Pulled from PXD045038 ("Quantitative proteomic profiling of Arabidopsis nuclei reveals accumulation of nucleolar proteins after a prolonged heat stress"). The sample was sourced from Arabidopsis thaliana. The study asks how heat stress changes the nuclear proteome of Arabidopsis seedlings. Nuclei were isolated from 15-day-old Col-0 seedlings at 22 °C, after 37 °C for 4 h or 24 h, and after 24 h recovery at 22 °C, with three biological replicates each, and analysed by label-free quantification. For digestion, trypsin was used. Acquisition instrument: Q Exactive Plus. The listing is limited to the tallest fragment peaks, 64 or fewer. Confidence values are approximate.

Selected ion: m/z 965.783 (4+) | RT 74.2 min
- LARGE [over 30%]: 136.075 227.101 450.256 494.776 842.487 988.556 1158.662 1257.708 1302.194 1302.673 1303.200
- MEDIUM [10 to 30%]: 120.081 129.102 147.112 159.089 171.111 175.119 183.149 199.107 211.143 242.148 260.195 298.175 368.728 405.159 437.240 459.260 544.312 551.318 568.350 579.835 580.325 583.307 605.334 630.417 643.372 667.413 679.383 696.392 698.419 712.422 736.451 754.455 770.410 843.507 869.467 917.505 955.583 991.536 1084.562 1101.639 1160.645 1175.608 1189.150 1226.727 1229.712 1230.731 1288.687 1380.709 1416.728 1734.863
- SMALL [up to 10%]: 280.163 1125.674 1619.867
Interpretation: RALVQVSYAIGVPEPLSVFVDTYETGLIPDKEILK (0.99)
Modifications: none
Molecular formula: C179H287N41O53
Bonds covered: 17 of 34
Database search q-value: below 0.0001
Observed mass: 3859.103 Da
Residues the ladder does not order: R1-Q5, P13-E14, P15-D21, T22-E24, G26-L27, P29-D30, K31-I33
Matched peaks: 120.081 (imm. F), 129.102 (y1-H2O), 136.075 (imm. Y), 147.112 (y1), 171.111 (int IG), 183.149 (int PL-CO), 199.107 (int PE-CO), 211.143 (int PL), 227.101 (int PE), 242.148 (int AIG), 260.195 (y2), 280.163 (int PLS-H2O), 298.175 (int PLS), 368.728 (b7-H2O 2+), 437.240 (int PEPL), 450.256 (b8-H2O 2+), 459.260 (b8 2+), 494.776 (b9 2+), 544.312 (int PLSVF), 551.318 (b10 2+), 568.350 (b5), 579.835 (b11 2+), 583.307 (int PDKEI), 630.417 (y5), 643.372 (int PLSVFV), 667.413 (b6), 696.392 (int PDKEIL), 736.451 (b7-H2O), 754.455 (b7), 842.487 (y7), 917.505 (b8), 955.583 (y8), 988.556 (b9), 1101.639 (b10), 1125.674 (y10), 1158.662 (b11), 1189.150 (y21 2+), 1226.727 (y11), 1257.708 (b12), 1302.194 (y23 2+), 1619.867 (y14)